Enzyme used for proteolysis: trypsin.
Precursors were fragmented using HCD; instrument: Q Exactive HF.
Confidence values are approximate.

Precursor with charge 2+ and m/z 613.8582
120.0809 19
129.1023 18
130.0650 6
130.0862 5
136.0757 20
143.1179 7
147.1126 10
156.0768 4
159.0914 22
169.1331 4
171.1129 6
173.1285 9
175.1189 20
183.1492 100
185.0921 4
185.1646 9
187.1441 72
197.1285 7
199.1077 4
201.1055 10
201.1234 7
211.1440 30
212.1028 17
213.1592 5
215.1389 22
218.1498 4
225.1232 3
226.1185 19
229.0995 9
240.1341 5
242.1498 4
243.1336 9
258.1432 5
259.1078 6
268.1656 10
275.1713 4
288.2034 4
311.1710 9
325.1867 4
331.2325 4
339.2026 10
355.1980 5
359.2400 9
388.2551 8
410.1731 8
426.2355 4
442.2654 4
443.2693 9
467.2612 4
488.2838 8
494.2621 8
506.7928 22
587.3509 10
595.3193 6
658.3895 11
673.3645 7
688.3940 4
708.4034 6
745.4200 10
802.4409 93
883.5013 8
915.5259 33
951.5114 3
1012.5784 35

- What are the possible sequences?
  TIPLGSAVEAIR
Probability correct: 99%

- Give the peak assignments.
  m/z 143.1179: internal LG-CO
m/z 171.1129: internal LG
m/z 175.1189: y1
m/z 183.1492: internal IP-CO
m/z 187.1441: a2
m/z 197.1285: b2-H2O
m/z 211.1440: internal IP
m/z 215.1389: b2
m/z 240.1341: internal LGS-H2O
m/z 258.1432: internal LGS
m/z 268.1656: internal PLG
m/z 288.2034: y2
m/z 355.1980: internal PLGS
m/z 359.2400: y3
m/z 426.2355: internal PLGSA
m/z 488.2838: y4
m/z 506.7928: y10++
m/z 587.3509: y5
m/z 658.3895: y6
m/z 745.4200: y7
m/z 802.4409: y8
m/z 915.5259: y9
m/z 1012.5784: y10

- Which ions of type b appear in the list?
  b2.